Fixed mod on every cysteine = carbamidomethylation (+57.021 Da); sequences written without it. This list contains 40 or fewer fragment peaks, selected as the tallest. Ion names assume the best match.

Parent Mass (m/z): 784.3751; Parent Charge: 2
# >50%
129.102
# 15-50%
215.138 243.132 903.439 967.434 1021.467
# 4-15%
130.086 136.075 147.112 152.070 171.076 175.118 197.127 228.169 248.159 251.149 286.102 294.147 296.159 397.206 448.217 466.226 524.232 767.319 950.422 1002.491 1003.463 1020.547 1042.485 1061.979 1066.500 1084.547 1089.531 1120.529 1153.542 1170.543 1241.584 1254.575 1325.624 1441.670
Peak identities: y1 +K at 147.11; y2 +M[+15.9949] at 294.15; y4 +TE at 524.23; y6 +NE at 767.32; y8 +SL at 967.43; y9 +V at 1066.50; y10 +S at 1153.54; y11 +T at 1254.58; y12 +A at 1325.62; b2 +EI at 243.13; y1-18 at 129.10; y1-17 at 130.09; y8-64 at 903.44; y10-64 at 1089.53; b3-18 at 296.16; b4-18 at 397.21; a2 at 215.14
Putative peptide: EIATSVSLNETEM[+15.9949]K
Confidence: 99%
Also possible: none
PTMs: oxidation on M13; Molecular formula: C64H110N16O27S; Calculated monoisotopic mass: 1566.7447 Da; Precursor error: -5.8 ppm; Explained intensity: 60%; Backbone bonds with an ion: 9 of 13; Measured neutral mass: 1566.736 Da; Residues whose order the peaks leave open: E1-I2, S7-L8, N9-E10, T11-E12

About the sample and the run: Proteins were cut into peptides with trypsin. Spectra from Orbitrap Exploris 480, fragmentation method HCD.